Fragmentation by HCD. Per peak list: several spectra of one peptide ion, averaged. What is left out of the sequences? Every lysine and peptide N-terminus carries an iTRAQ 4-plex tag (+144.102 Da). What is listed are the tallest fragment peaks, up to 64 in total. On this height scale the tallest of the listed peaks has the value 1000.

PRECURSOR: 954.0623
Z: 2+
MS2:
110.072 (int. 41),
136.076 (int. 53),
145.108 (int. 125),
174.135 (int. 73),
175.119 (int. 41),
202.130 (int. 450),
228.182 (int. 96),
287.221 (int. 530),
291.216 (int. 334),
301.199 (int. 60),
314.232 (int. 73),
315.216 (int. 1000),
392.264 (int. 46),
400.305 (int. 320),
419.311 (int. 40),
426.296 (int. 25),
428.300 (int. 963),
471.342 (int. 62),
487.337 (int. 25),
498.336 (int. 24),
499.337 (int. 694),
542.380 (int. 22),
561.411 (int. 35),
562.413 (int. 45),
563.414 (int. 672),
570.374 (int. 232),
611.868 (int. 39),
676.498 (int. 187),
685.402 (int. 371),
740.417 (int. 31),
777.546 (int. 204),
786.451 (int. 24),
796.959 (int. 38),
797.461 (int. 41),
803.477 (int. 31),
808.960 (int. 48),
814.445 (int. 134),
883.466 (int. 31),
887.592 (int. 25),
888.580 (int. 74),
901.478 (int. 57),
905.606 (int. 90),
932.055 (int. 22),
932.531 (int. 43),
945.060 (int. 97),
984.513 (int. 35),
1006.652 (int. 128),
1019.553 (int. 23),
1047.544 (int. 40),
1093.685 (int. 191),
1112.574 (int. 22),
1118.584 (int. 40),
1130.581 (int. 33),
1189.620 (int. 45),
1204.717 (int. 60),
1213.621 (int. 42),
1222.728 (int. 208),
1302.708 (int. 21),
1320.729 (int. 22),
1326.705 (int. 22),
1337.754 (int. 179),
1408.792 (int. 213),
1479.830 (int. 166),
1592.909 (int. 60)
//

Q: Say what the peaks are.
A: 145.108 [whole tag], 174.135 [a1], 202.130 [b1], 287.221 [a2], 291.216 [y1], 315.216 [b2], 400.305 [a3], 428.300 [b3], 471.342 [a4], 487.337 [int. TIK], 499.337 [b4], 542.380 [a5], 563.414 [y2], 570.374 [b5], 611.868 [y8²⁺], 676.498 [y3], 685.402 [b6], 740.417 [y11²⁺], 777.546 [y4], 786.451 [a7], 796.959 [y12²⁺], 797.461 [y12²⁺ M+1], 808.960 [b13²⁺], 814.445 [b7], 883.466 [b8-H2O], 887.592 [y5-H2O], 888.580 [y5-NH3], 901.478 [b8], 905.606 [y5], 945.060 [precursor-H2O²⁺], 984.513 [b9-H2O], 1006.652 [y6], 1093.685 [y7], 1112.574 [b10-H2O], 1130.581 [b10], 1204.717 [y8-H2O], 1213.621 [b11-H2O], 1222.728 [y8], 1320.729 [y9-NH3], 1326.705 [b12-H2O], 1337.754 [y9], 1408.792 [y10], 1479.830 [y11], 1592.909 [y12]

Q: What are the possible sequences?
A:
1. GILAADESTQTIKK	99%

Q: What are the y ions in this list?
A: y1, y2, y3, y4, y5, y6, y7, y8, y9, y10, y11 and y12.

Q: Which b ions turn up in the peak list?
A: b1, b2, b3, b4, b5, b6, b7, b8, b10 and b13.

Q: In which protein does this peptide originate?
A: Fructose-bisphosphate aldolase (FBPA, Q7KQL9), residues 35 to 48.

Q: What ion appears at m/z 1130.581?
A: The identity of the m/z 1130.581 peak is b10: the first 10 residues (GILAADESTQ), charge 1+.